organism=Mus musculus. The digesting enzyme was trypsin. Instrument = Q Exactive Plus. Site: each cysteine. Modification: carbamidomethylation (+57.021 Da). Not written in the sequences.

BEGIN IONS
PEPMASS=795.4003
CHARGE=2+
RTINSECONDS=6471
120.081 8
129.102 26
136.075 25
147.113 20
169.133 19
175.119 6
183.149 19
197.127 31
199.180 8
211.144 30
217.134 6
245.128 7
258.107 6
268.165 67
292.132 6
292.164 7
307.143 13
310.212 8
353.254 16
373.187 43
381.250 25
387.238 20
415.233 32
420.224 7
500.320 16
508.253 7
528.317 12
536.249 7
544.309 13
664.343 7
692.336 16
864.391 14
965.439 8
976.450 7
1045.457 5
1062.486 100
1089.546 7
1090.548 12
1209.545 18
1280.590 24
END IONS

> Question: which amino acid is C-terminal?
K (lysine).

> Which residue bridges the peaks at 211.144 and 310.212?
Delta = 99.068; match: valine (V) (residue mass 99.068).

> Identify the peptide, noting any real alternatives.
IPVAFPTGDANSLCK (near certain)

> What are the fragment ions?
{"120.08": "Imm-F", "129.10": "y1-H2O", "147.11": "y1", "169.13": "internal PV-CO", "183.15": "a2", "197.13": "internal PV", "211.14": "b2", "217.13": "internal FP-CO", "245.13": "internal FP", "268.17": "internal PVA", "307.14": "y2", "310.21": "b3", "353.25": "a4", "381.25": "b4", "415.23": "internal PVAF", "420.22": "y3", "500.32": "a5", "528.32": "b5", "692.34": "y6", "864.39": "y8", "965.44": "y9", "1045.46": "y10-NH3", "1062.49": "y10", "1209.55": "y11", "1280.59": "y12"}

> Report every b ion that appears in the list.
b2, b3, b4 and b5.